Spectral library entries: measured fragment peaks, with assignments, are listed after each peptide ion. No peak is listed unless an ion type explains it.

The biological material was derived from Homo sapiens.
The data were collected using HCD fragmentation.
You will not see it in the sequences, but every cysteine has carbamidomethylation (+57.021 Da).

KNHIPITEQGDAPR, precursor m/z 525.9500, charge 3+
175.119/0.06 = y1
183.150/0.35 = int. IP-CO
211.146/0.10 = int. IP
231.099/0.10 = int. TE
251.153/0.07 = int. HI
272.173/0.24 = y2
343.210/0.64 = y3
365.195/0.07 = int. NHI
380.205/0.05 = b3
458.241/0.10 = y4
475.282/0.06 = b4-H2O
476.266/0.21 = b4-NH3
493.292/0.52 = b4
515.260/1.00 = y5
542.278/0.07 = y10^2+
626.285/0.10 = y6-NH3
643.318/0.64 = y6
703.423/0.17 = b6
754.350/0.06 = y7-H2O
772.364/0.30 = y7
804.471/0.06 = b7
873.410/0.50 = y8
Posterior probability: 99%

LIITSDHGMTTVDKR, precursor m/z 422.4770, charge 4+
110.072/0.12 = imm H
152.108/0.02 = y2^2+
175.119/0.25 = y1
187.144/0.15 = int. IT-CO
195.087/0.03 = int. HG
199.180/0.81 = a2
215.139/0.07 = int. IT
225.099/0.02 = int. DH-CO
227.175/0.17 = b2
253.093/0.05 = int. DH
259.158/0.02 = y4^2+
286.187/0.02 = y2-NH3
303.214/1.00 = y2
322.115/0.04 = int. SDH-H2O
340.125/0.04 = int. SDH
397.147/0.04 = int. SDHG
416.198/0.04 = y11^3+
418.240/0.14 = y3
441.170/0.06 = int. TSDH
449.883/0.06 = y12^3+
450.217/0.08 = y12^3+ iso1
487.578/0.02 = y13^3+
487.911/0.04 = y13^3+ iso1
513.762/0.03 = y9-H2O^2+
517.309/0.09 = y4
522.766/0.29 = y9^2+
580.279/0.05 = y10^2+
614.793/0.05 = y11-H2O^2+
618.357/0.12 = y5
623.796/0.26 = y11^2+
665.315/0.10 = y12-H2O^2+
674.319/0.58 = y12^2+
719.403/0.16 = y6
730.862/0.03 = y13^2+
850.447/0.09 = y7
890.441/0.02 = y8-NH3
907.465/0.29 = y8
Posterior probability: 99%